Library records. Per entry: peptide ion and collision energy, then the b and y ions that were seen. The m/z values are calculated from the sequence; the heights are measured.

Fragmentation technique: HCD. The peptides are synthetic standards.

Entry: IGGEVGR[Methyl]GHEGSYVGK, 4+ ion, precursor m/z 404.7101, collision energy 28
147.1128 / 0.28 y1+ | 171.1128 / 0.09 b2+ | 204.1343 / 0.71 y2+
303.2027 / 0.27 y3+ | 387.5317 / 0.02 y11+++ | 420.5546 / 0.18 y12+++
438.7141 / 0.06 y8++ | 439.2356 / 0.02 b9++ | 463.5688 / 0.17 y13+++
466.2660 / 0.08 y4+ | 482.5759 / 0.51 y14+++ | 501.5831 / 1.00 y15+++
532.2676 / 0.02 b11++ | 552.2833 / 0.02 y10++ | 553.2980 / 0.13 y5+
575.7836 / 0.01 b12++ | 580.7940 / 0.90 y11++ | 610.3195 / 0.39 y6+
630.3282 / 0.78 y12++ | 694.8495 / 0.23 y13++ | 739.3621 / 0.26 y7+
933.4424 / 0.02 y9+

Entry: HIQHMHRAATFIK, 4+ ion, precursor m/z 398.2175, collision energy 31
147.1128 / 0.97 y1+ | 251.1503 / 0.76 b2+ | 258.6375 / 0.24 b4++
260.1969 / 0.19 y2+ | 314.1609 / 0.03 b7+++ | 324.1577 / 0.03 b5++
337.8400 / 0.04 b8+++ | 358.8674 / 0.03 y9+++ | 361.5190 / 0.22 b9+++
379.2088 / 0.28 b3+ | 395.2016 / 0.43 b10+++ | 403.7478 / 0.03 y7++
404.5537 / 0.06 y10+++ | 407.2653 / 0.08 y3+ | 444.2244 / 0.03 b11+++
470.7378 / 0.15 b7++ | 472.2773 / 0.44 y8++ | 484.9346 / 0.03 y12+++
506.2563 / 0.18 b8++ | 516.2678 / 0.35 b4+ | 537.7975 / 0.32 y9++
541.7749 / 0.60 b9++ | 592.2987 / 1.00 b10++ | 606.3270 / 0.15 y10++
647.3082 / 0.10 b5+ | 665.8329 / 0.31 b11++ | 784.3671 / 0.07 b6+

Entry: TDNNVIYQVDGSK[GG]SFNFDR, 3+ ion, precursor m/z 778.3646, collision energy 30
175.1190 / 0.39 y1+ | 217.0819 / 0.45 b2+ | 290.1459 / 0.21 y2+
331.1248 / 0.20 b3+ | 437.2143 / 0.21 y3+ | 445.1678 / 0.44 b4+
514.2514 / 0.15 y7++ | 544.2361 / 0.50 b5+ | 551.2573 / 0.50 y4+
557.7675 / 0.05 y8++ | 586.2782 / 0.16 y9++ | 643.7916 / 0.17 y10++
657.3203 / 0.18 b6+ | 693.3259 / 0.23 y11++ | 698.3256 / 0.39 y5+
757.3552 / 0.29 y12++ | 785.3577 / 1.00 y6+ | 838.8868 / 0.76 y13++
895.4288 / 0.51 y14++ | 944.9630 / 0.13 y15++ | 1001.9845 / 0.10 y16++
1027.4956 / 0.28 y7+ | 1114.5276 / 0.15 y8+ | 1171.5491 / 0.66 y9+
1286.5760 / 0.78 y10+ | 1385.6444 / 0.46 y11+ | 1513.7030 / 0.11 y12+
1676.7664 / 0.10 y13+

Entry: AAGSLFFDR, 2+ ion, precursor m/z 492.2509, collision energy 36
143.0815 / 0.48 b2+ | 175.1190 / 0.59 y1+ | 200.1030 / 0.13 b3+
287.1350 / 0.06 b4+ | 290.1459 / 0.10 y2+ | 292.6450 / 0.02 y4++
437.2143 / 0.40 y3+ | 584.2827 / 1.00 y4+ | 697.3668 / 0.36 y5+
784.3988 / 0.20 y6+ | 841.4203 / 0.94 y7+ | 912.4574 / 0.13 y8+

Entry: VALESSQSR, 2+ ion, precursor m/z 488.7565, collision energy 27
171.1128 / 0.64 b2+ | 175.1190 / 0.03 y1+ | 262.1510 / 0.06 y2+
284.1969 / 0.22 b3+ | 347.1617 / 0.02 y6++ | 390.2096 / 0.07 y3+
403.7038 / 0.35 y7++ | 413.2395 / 0.09 b4+ | 439.2223 / 0.05 y8++
477.2416 / 0.30 y4+ | 500.2715 / 0.02 b5+ | 564.2736 / 1.00 y5+
693.3162 / 0.85 y6+ | 806.4003 / 0.93 y7+ | 877.4374 / 0.36 y8+

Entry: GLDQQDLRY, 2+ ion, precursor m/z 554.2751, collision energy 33
171.1128 / 0.36 b2+ | 182.0812 / 0.10 y1+ | 286.1397 / 0.14 b3+
338.1823 / 0.30 y2+ | 411.7089 / 0.01 y6++ | 414.1983 / 0.03 b4+
451.2664 / 0.76 y3+ | 469.2223 / 0.02 y7++ | 542.2569 / 0.01 b5+
566.2933 / 0.54 y4+ | 694.3519 / 0.70 y5+ | 822.4105 / 0.45 y6+
937.4374 / 1.00 y7+

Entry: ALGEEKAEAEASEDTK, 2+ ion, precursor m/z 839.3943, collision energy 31
147.1128 / 0.36 y1+ | 185.1284 / 0.36 b2+ | 242.1499 / 0.29 b3+
248.1605 / 1.00 y2+ | 363.1874 / 0.36 y3+ | 371.1925 / 0.21 b4+
492.2300 / 0.21 y4+ | 500.2351 / 0.14 b5+ | 579.2620 / 0.29 y5+
589.7804 / 0.14 y11++ | 650.2991 / 0.29 y6+ | 654.3017 / 0.14 y12++
699.3672 / 0.29 b7+ | 747.3337 / 0.43 y14++ | 779.3417 / 0.21 y7+
803.8758 / 0.21 y15++ | 828.4098 / 0.29 b8+ | 850.3788 / 0.50 y8+
899.4469 / 0.07 b9+ | 979.4214 / 0.43 y9+ | 1028.4895 / 0.14 b10+
1050.4586 / 0.79 y10+ | 1099.5266 / 0.14 b11+ | 1178.5536 / 0.36 y11+
1307.5962 / 0.14 y12+ | 1430.6282 / 0.21 b14+ | 1493.6602 / 0.07 y14+

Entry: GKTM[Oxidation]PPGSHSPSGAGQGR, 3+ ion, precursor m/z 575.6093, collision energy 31
186.1237 / 0.18 b2+ | 287.1714 / 0.05 b3+ | 365.1855 / 0.24 y8++
408.7016 / 0.07 y9++ | 417.2205 / 0.04 y4+ | 434.2068 / 0.08 b4+
455.2160 / 0.13 b9++ | 477.2310 / 0.02 y10++ | 488.2576 / 0.02 y5+
498.7320 / 0.23 b10++ | 545.2791 / 0.09 y6+ | 549.2578 / 0.03 y12++
590.7744 / 0.01 b12++ | 597.7842 / 0.14 y13++ | 632.3110 / 0.12 y7+
646.3105 / 1.00 y14++ | 719.8282 / 0.09 y15++ | 729.3638 / 0.70 y8+
770.3521 / 0.13 y16++ | 772.3658 / 0.05 b8+ | 816.3959 / 0.16 y9+
909.4247 / 0.03 b9+ | 953.4548 / 0.01 y10+ | 996.4567 / 0.05 b10+
1097.5083 / 0.01 y12+ | 1194.5610 / 0.02 y13+ | 1291.6138 / 0.02 y14+

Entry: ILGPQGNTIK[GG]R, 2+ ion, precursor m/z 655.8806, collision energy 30
175.1190 / 0.12 y1+ | 227.1754 / 0.11 b2+ | 284.1969 / 0.05 b3+
417.2568 / 0.11 y2+ | 465.7594 / 0.04 y7++ | 509.3082 / 0.02 b5+
514.2858 / 0.87 y8++ | 530.3409 / 0.09 y3+ | 542.7965 / 1.00 y9++
599.3386 / 0.31 y10++ | 631.3886 / 0.12 y4+ | 745.4315 / 0.15 y5+
802.4530 / 0.63 y6+ | 930.5115 / 0.20 y7+ | 1027.5643 / 0.14 y8+
1084.5858 / 0.59 y9+ | 1136.6422 / 0.01 b10+ | 1197.6698 / 0.04 y10+

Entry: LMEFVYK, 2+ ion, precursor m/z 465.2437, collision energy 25
147.1128 / 0.04 y1+ | 245.1318 / 0.19 b2+ | 310.1761 / 0.17 y2+
374.1744 / 0.03 b3+ | 408.7017 / 0.04 y6++ | 409.2445 / 0.05 y3+
521.2429 / 0.01 b4+ | 556.3130 / 0.15 y4+ | 685.3555 / 1.00 y5+
816.3961 / 0.63 y6+

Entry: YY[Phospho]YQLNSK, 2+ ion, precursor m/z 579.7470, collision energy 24
147.1128 / 0.07 y1+ | 234.1448 / 0.15 y2+ | 348.1878 / 0.23 y3+
407.1003 / 0.79 b2+ | 461.2718 / 0.25 y4+ | 589.3304 / 0.20 y5+
698.2222 / 0.16 b4+ | 752.3937 / 1.00 y6+ | 811.3062 / 0.10 b5+
925.3492 / 0.03 b6+ | 995.4234 / 0.40 y7+ | 1012.3812 / 0.02 b7+

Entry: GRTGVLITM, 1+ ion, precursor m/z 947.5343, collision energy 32
214.1299 / 0.87 b2+ | 251.1060 / 0.80 y2+ | 315.1775 / 0.47 b3+
471.2674 / 0.47 b5+ | 584.3515 / 0.87 b6+ | 697.4355 / 1.00 b7+
798.4832 / 1.00 b8+

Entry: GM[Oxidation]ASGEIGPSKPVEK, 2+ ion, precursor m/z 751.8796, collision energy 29
147.1128 / 0.13 y1+ | 205.0641 / 0.36 b2+ | 276.1013 / 0.15 b3+
276.1554 / 0.15 y2+ | 363.1333 / 0.11 b4+ | 420.1548 / 0.04 b5+
472.2766 / 0.62 y4+ | 477.7846 / 0.04 y9++ | 549.1973 / 0.17 b6+
570.8166 / 0.04 y11++ | 600.3715 / 0.04 y5+ | 614.3326 / 0.19 y12++
649.8512 / 0.28 y13++ | 662.2814 / 0.13 b7+ | 719.3029 / 0.06 b8+
723.3689 / 0.04 y14++ | 784.4564 / 0.34 y7+ | 841.4778 / 1.00 y8+
954.5618 / 0.43 y9+ | 1031.4827 / 0.04 b11+ | 1083.6045 / 0.09 y10+
1140.6259 / 0.26 y11+ | 1227.6580 / 0.21 y12+ | 1298.6951 / 0.15 y13+
1356.6464 / 0.04 b14+

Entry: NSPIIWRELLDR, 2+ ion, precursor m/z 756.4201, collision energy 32
175.1190 / 1.00 y1+ | 202.0822 / 0.10 b2+ | 290.1459 / 0.06 y2+
299.1350 / 0.08 b3+ | 403.2299 / 0.05 y3+ | 412.2191 / 0.12 b4+
494.2722 / 0.03 y7++ | 516.3140 / 0.16 y4+ | 525.3031 / 0.05 b5+
550.8142 / 0.03 y8++ | 645.3566 / 0.10 y5+ | 655.8826 / 0.27 y10++
699.3986 / 0.09 y11++ | 711.3824 / 0.02 b6+ | 867.4835 / 0.05 b7+
987.5370 / 0.02 y7+ | 996.5261 / 0.10 b8+ | 1109.6102 / 0.04 b9+
1222.6942 / 0.06 b10+ | 1310.7579 / 0.04 y10+ | 1337.7212 / 0.72 b11+